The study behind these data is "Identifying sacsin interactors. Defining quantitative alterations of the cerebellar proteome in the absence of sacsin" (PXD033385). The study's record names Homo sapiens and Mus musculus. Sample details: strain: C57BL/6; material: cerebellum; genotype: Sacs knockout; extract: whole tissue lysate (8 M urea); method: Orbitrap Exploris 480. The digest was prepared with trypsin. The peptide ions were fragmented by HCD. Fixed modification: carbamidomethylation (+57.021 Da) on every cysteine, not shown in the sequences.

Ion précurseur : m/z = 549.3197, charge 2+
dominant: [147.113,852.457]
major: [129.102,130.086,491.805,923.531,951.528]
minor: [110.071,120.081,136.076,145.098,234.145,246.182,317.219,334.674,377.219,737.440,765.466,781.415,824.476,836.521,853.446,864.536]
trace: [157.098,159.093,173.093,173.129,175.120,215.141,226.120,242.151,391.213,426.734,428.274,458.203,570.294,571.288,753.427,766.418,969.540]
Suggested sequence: DGERLPLAVK
Match probability: 0.99
Mods: none
Molecular formula: C48H84N14O15
Theoretical neutral mass: 1096.6241 Da
Share of listed intensity explained: 67%
Precursor neutral mass: 1096.625 Da
Fragment assignments: 147.113 -> y1 | 246.182 -> y2 | 317.219 -> y3 | 491.805 -> y9++ | 458.203 -> b4 | 571.288 -> b5 | 334.674 -> b6++ | 781.415 -> b7 | 391.213 -> b7++ | 852.457 -> b8 | 426.734 -> b8++ | 951.528 -> b9 | 129.102 -> y1-H2O | 130.086 -> y1-NH3 | 753.427 -> a7 | 923.531 -> a9